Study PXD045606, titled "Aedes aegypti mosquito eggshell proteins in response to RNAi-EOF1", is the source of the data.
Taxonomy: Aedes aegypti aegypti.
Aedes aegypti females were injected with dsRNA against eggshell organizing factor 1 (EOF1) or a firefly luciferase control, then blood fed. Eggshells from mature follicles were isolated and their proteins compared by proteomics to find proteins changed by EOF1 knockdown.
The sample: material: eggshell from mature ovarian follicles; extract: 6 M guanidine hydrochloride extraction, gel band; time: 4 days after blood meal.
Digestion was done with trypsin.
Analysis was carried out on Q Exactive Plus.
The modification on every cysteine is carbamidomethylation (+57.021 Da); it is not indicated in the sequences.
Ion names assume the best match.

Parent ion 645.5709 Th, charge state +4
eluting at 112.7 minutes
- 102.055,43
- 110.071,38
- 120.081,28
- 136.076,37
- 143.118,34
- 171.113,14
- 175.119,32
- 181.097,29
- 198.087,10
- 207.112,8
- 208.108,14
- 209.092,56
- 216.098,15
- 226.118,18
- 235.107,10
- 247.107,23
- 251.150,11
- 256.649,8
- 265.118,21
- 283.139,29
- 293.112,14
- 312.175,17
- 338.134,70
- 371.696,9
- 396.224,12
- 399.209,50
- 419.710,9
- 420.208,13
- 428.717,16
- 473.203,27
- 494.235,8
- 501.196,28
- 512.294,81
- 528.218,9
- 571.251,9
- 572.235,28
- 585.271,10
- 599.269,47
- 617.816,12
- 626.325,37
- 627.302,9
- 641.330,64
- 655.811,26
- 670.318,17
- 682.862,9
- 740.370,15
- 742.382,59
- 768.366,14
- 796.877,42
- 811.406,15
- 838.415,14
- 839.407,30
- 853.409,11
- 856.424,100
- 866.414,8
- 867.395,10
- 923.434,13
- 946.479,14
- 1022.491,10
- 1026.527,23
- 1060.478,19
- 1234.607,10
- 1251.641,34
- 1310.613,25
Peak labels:
y1 +R: 175.119
y2 +H: 312.175
y3 +S: 399.209
y4 +L: 512.294
y4++: 256.649
y5 +E: 641.330
y6 +T: 742.382
y6++: 371.696
y7 +N: 856.424
y7++: 428.717
y9 +GI: 1026.527
y11 +PQ: 1251.641
y11++: 626.325
y12++ +L: 682.862
y16++: 946.479
b2 +QP: 226.118
y7-H2O: 838.415
y7-NH3: 839.407
y7-H2O++: 419.710
y7-NH3++: 420.208
y11-NH3: 1234.607
y11-NH3++: 617.816
b2-H2O: 208.108
b2-NH3: 209.092
b3-NH3: 338.134
b4-NH3: 501.196
b5-H2O: 571.251
b5-NH3: 572.235
b6-H2O: 670.318
b9-H2O: 1060.478
b10-H2O++: 599.269
b11-H2O: 1310.613
b11-H2O++: 655.811
b13-H2O++: 768.366
b14-H2O++: 796.877
b15-H2O++: 853.409
internal-AV-CO: 143.118
internal-AV: 171.113
internal-NT-H2O: 198.087
internal-YA-CO: 207.112
internal-NT: 216.098
internal-YA: 235.107
internal-HL: 251.150
internal-EY-CO: 265.118
internal-PQG: 283.139
internal-EY: 293.112
internal-LPQG: 396.224
internal-NEHL: 494.235
internal-FNEH: 528.218
imm. E: 102.055
imm. H: 110.071
imm. F: 120.081
imm. Y: 136.076
Match: QPEYAVFNEHLPQGINTELSHR
Posterior probability: 0.99
Alternatives: none
Modified residues: none
Elemental formula: C114H171N33O36
Theoretical neutral mass: 2578.2564 Da
Mass error: -0.8 ppm
Matched intensity: 89%
Backbone bonds with an ion: 12 of 21
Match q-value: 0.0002
Protein: AAEL006126-PA (AaeL_AAEL006126, Q177I5)
Taxon: Aedes aegypti
Observed mass: 2578.254 Da